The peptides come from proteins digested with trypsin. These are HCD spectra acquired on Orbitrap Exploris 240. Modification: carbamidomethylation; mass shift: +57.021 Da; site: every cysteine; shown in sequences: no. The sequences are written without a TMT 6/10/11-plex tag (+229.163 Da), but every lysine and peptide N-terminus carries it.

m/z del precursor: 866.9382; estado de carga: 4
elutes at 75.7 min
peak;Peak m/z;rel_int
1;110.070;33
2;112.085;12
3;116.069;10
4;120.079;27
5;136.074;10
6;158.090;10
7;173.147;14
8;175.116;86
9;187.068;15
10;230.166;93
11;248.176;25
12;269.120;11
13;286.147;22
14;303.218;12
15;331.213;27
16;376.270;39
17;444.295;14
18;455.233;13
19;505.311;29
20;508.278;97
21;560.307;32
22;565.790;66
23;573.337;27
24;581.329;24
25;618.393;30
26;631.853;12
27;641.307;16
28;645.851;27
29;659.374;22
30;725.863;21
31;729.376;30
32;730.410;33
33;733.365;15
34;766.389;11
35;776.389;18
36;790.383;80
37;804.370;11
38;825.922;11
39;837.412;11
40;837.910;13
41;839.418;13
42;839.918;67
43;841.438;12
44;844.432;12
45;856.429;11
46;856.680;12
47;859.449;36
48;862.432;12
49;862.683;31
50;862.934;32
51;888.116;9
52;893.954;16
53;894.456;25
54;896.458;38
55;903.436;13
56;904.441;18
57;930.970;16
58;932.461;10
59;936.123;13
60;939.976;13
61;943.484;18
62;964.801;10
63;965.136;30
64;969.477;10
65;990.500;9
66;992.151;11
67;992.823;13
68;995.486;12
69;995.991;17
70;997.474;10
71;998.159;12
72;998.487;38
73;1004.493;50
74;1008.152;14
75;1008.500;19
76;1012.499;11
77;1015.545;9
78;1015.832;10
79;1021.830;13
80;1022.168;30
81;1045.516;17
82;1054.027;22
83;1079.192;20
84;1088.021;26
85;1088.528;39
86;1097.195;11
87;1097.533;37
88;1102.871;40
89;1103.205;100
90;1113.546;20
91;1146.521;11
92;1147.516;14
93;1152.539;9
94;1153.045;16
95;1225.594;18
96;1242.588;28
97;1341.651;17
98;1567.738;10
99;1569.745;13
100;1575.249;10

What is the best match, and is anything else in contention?
TLECAKECEVLSEVVEDREAVSAVQR
Match confidence: very high
Not ruled out: n/a

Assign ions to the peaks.
112.09 imm(R-NH3), 158.09 y1-NH3+, 175.12 y1+, 230.17 whole tag, 286.15 y2-NH3+, 303.22 a1+, 331.21 b1+, 444.30 b2+, 508.28 y9++, 560.31 y5+, 565.79 y10++, 573.34 b3+, 581.33 b6++, 645.85 b7++, 659.37 y6+, 725.86 b8++, 729.38 y13++, 730.41 y7+, 733.37 b4+, 790.38 b9++, 837.41 y15++, 837.91 y15++ 13C, 839.92 b10++, 841.44 y8-H2O+, 859.45 y8+, 862.43 precursor-H2O++++, 862.68 precursor-NH3++++, 862.93 precursor-NH3++++ 13C, 893.95 y16++, 894.46 y16++ 13C, 896.46 b11++, 930.97 b12-H2O++, 936.12 b20+++, 939.98 b12++, 943.48 y17++, 964.80 y23+++, 965.14 y23+++ 13C, 995.49 b13-H2O++, 995.99 b13-H2O++ 13C, 998.16 b22+++, 998.49 b22+++ 13C, 1004.49 b13++, 1015.55 y9+, 1021.83 b23+++, 1022.17 b23+++ 13C, 1045.52 y25+++, 1054.03 b14++, 1088.02 y19++, 1088.53 y19++ 13C, 1097.53 b25+++, 1113.55 y10-NH3+, 1152.54 y20++, 1153.05 y20++ 13C, 1225.59 b17++, 1242.59 y11-NH3+, 1341.65 y12-NH3+

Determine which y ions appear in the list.
y1, y5, y6, y7, y8, y9, y10, y13, y15, y16, y17, y19, y20, y23 and y25.